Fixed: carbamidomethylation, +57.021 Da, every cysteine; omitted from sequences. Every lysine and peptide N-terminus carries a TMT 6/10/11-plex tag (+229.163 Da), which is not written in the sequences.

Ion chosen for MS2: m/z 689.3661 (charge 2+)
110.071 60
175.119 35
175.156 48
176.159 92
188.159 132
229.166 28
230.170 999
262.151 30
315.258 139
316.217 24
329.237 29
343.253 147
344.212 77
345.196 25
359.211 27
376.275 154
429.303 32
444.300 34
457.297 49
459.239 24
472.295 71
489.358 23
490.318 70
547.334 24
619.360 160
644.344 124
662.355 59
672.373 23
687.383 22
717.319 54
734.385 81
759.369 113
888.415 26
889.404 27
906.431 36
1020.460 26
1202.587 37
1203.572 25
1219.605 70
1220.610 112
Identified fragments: 376.275 is y1, 490.318 is y2, 619.360 is y3, 734.385 is y4, 906.431 is y6, 343.253 is b1, 472.295 is b2, 644.344 is b4, 759.369 is b5, 888.415 is b6, 889.404 is y6-17, 315.258 is a1, 444.300 is a2, 230.170 is whole tag
First choice: IEGDN(+0.98)ENK - 99%
PTMs: deamidation on N5 | Formula: C52[13C]8H98N12[15N]2O22 | Precursor error: -0.9 ppm | Share of listed intensity explained: 65% | Observed mass: 1376.718 Da

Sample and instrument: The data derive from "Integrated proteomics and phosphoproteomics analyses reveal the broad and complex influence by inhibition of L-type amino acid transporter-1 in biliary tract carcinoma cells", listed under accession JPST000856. The sample comes from Homo sapiens. The sample: strain: KKU-213; material: biliary tract cancer cells; extract: whole proteome. Enzymatic digestion was performed using trypsin. The mass spectrometer was Q Exactive.